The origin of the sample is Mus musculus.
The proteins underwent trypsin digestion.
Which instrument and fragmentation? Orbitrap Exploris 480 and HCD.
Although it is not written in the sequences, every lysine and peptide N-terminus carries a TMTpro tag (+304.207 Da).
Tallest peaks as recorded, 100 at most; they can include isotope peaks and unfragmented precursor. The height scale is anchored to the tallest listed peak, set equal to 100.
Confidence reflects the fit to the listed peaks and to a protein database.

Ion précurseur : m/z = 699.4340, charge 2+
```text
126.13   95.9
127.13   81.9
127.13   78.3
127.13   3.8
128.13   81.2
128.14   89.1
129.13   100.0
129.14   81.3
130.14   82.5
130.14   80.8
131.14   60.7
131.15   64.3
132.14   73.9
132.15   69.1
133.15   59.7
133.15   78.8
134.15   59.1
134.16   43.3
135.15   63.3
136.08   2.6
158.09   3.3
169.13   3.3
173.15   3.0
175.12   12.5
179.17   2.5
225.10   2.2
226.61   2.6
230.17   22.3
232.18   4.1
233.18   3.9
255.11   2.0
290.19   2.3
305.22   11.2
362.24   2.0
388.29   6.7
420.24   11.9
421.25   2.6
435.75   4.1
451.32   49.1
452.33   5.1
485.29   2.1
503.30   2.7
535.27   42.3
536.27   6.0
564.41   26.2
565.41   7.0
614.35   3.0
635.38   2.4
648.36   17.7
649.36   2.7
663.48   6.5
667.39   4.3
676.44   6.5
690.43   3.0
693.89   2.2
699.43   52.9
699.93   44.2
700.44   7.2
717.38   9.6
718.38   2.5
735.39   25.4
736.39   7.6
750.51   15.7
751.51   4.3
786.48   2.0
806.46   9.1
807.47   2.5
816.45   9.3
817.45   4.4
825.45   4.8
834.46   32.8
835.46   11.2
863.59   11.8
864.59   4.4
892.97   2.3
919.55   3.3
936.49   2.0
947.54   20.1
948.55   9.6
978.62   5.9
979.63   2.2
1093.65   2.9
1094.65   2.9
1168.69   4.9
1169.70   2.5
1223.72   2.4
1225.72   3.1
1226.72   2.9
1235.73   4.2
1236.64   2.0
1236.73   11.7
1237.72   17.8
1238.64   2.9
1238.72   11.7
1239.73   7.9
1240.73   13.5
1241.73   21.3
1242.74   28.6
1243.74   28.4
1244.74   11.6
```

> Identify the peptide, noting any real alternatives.
DDISVIK
Conf.: 99%
Other contenders: nothing close

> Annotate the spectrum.
  451.32 y1
  564.41 y2
  663.48 y3
  750.51 y4
  863.59 y5
  978.62 y6
  420.24 b1
  535.27 b2
  648.36 b3
  735.39 b4
  834.46 b5
  947.54 b6
  717.38 b4-H2O
  816.45 b5-H2O
  806.46 a5
  919.55 a6
  690.43 precursor-H2O 2+
  699.43 precursor 2+
  305.22 intact tag
  126.13 tag reporter
  127.13 tag reporter
  127.13 tag reporter
  127.13 tag reporter
  128.13 tag reporter
  128.14 tag reporter
  129.13 tag reporter
  129.14 tag reporter
  130.14 tag reporter
  130.14 tag reporter
  131.14 tag reporter
  131.15 tag reporter
  132.14 tag reporter
  132.15 tag reporter
  133.15 tag reporter
  133.15 tag reporter
  134.15 tag reporter
  134.16 tag reporter
  135.15 tag reporter
  421.25 b1 isotope
  452.33 y1 isotope
  536.27 b2 isotope
  565.41 y2 isotope
  649.36 b3 isotope
  699.93 precursor 2+ isotope
  700.44 precursor 2+ 2nd isotope
  718.38 b4-H2O isotope
  736.39 b4 isotope
  751.51 y4 isotope
  807.47 a5 isotope
  817.45 b5-H2O isotope
  835.46 b5 isotope
  864.59 y5 isotope
  948.55 b6 isotope
  979.63 y6 isotope

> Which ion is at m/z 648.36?
The annotation at m/z 648.36 is b3, which stands for the first 3 residues (DDI), charge 1+.